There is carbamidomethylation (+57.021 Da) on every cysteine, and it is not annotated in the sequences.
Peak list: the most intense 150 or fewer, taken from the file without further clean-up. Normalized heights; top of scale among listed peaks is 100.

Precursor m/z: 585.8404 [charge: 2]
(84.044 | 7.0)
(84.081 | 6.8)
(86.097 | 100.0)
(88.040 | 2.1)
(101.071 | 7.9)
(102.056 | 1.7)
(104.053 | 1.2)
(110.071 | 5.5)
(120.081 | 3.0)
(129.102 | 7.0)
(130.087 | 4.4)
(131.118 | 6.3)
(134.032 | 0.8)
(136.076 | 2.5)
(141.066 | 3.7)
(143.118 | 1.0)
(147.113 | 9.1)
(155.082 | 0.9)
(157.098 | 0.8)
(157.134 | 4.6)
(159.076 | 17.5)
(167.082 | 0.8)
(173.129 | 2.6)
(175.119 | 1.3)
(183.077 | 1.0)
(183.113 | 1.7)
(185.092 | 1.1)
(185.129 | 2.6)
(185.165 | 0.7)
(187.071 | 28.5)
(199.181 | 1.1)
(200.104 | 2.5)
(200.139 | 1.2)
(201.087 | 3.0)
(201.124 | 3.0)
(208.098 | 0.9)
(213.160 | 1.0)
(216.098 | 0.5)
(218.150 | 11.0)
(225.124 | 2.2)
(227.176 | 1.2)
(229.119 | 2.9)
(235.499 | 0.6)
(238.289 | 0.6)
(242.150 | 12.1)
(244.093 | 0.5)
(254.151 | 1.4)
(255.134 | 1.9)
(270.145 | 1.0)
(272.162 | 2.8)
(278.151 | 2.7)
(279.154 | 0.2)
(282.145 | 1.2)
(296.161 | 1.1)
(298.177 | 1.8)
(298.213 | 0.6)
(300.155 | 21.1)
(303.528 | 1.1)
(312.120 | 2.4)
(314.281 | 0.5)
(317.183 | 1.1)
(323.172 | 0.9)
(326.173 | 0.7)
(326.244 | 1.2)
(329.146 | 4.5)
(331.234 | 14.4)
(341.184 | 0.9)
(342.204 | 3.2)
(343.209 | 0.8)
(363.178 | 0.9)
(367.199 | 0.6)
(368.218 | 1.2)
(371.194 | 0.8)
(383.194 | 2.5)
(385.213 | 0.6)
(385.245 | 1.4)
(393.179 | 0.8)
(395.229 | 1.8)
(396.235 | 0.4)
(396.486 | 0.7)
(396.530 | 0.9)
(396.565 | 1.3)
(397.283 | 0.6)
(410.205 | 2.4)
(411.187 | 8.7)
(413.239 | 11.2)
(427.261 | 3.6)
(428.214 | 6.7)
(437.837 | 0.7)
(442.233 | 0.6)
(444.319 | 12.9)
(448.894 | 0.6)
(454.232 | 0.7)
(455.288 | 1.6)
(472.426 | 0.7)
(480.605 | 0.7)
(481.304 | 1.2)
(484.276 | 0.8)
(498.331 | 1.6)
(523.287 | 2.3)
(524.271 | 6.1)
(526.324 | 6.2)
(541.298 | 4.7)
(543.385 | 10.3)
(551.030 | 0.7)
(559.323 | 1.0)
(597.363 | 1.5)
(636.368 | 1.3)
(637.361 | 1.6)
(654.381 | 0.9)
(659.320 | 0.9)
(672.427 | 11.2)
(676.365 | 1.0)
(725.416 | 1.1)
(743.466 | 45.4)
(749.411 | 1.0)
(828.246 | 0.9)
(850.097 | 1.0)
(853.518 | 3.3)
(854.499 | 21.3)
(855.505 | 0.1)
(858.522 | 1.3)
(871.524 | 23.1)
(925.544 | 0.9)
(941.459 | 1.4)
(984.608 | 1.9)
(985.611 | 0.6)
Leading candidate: DALQAEVLLAK (confidence 0.99)
Monoisotopic mass: 1169.6656 Da
Precursor mass error: +0.6 ppm
Share of listed intensity explained: 80%
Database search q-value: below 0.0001
Precursor neutral mass: 1169.666 Da
Peak identities: 86.097 (immonium L/I) | 743.466 (y7) | 187.071 (b2) | 871.524 (y8) | 854.499 (y8-NH3) | 300.155 (b3) | 159.076 (a2) | 331.234 (y3) | 444.319 (y4) | 242.150 (internal-LQ) | 413.239 (internal-AEVL) | 672.427 (y6) | 218.150 (y2) | 543.385 (y5) | 147.113 (y1) | 411.187 (b4-NH3) | 101.071 (immonium Q) | 84.044 (immonium E-H2O) | 129.102 (y1-H2O) | 84.081 (immonium K-NH3) | 428.214 (b4) | 157.134 (internal-AL-CO) | 329.146 (internal-QAE) | 130.087 (y1-NH3) | 427.261 (y8-H2O^2) | 853.518 (y8-H2O) | 342.204 (internal-EVL) | 201.124 (y2-NH3) | 201.087 (internal-AE) | 229.119 (internal-EV) | 272.162 (a3) | 185.129 (internal-AL) | 200.104 (internal-QA) | 410.205 (b4-H2O) | 88.040 (a1) | 984.608 (y9) | 102.056 (immonium E) | 455.288 (internal-EVLL) | 282.145 (b3-H2O) | 227.176 (internal-LL) | 200.139 (y2-H2O) | 326.244 (internal-VLL) | 199.181 (internal-LL-CO) | 213.160 (internal-VL) | 183.077 (internal-AE-H2O) | 343.209 (internal-EVL 13C) | 185.165 (internal-VL-CO) | 298.213 (internal-LLA) | 442.233 (internal-LQAE) | 397.283 (internal-VLLA) | 985.611 (y9 13C) | 855.505 (y8-NH3 13C)

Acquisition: The sample analysed here came from Schistosoma mansoni. Experimental condition: material: esophageal fragment; time: adult, 45 days after mouse infection. Digestion of the proteins employed trypsin.